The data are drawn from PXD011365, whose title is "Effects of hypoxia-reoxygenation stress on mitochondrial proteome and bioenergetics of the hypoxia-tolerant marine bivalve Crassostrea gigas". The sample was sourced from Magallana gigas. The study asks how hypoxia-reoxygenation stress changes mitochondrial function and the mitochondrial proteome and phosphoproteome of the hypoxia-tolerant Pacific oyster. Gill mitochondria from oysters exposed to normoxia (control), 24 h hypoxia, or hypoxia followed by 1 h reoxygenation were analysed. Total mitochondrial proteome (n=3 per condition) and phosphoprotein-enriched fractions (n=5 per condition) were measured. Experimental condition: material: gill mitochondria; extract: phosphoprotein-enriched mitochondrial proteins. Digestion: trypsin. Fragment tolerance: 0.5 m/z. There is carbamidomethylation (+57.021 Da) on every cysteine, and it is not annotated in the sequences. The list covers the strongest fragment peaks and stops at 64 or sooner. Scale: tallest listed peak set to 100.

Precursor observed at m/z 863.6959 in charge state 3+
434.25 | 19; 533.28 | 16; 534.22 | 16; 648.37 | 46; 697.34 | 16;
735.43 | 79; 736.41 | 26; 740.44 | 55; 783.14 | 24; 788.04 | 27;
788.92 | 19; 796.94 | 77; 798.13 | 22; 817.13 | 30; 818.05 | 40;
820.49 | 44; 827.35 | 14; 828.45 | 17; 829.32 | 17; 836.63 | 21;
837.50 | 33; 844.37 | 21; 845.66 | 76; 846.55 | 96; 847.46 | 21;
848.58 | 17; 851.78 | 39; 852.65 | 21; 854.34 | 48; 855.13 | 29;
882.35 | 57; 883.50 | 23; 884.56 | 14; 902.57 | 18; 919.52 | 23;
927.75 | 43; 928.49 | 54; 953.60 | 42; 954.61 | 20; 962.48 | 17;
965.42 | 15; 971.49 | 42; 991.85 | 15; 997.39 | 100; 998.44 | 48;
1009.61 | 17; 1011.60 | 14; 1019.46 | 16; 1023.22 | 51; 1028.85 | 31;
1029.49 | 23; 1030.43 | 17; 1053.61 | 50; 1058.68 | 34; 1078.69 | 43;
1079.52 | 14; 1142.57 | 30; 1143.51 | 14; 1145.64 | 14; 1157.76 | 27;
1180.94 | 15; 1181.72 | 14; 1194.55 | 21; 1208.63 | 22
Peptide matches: {"KANQWDFEDDDDIDFSDVQMR": "highly likely"}
Modified residues: none
Molecular formula: C110H157N29O42S
Monoisotopic mass: 2588.0762 Da
Backbone bonds with an ion: 9 of 20
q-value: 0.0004
Measured neutral mass: 2588.066 Da
Interpreted peaks:
  434.25 y3
  533.28 y4
  648.37 y5
  735.43 y6
  882.35 y7
  997.39 y8
  1019.46 b8
  740.44 b12++
  796.94 b13++
  854.34 b14++
  927.75 b15++
  971.49 b16++
  1028.85 b17++
  1078.69 b18++
  1142.57 b19++
  788.04 b13-H2O++
  962.48 b16-H2O++
  736.41 y6 13C
  883.50 y7 13C
  998.44 y8 13C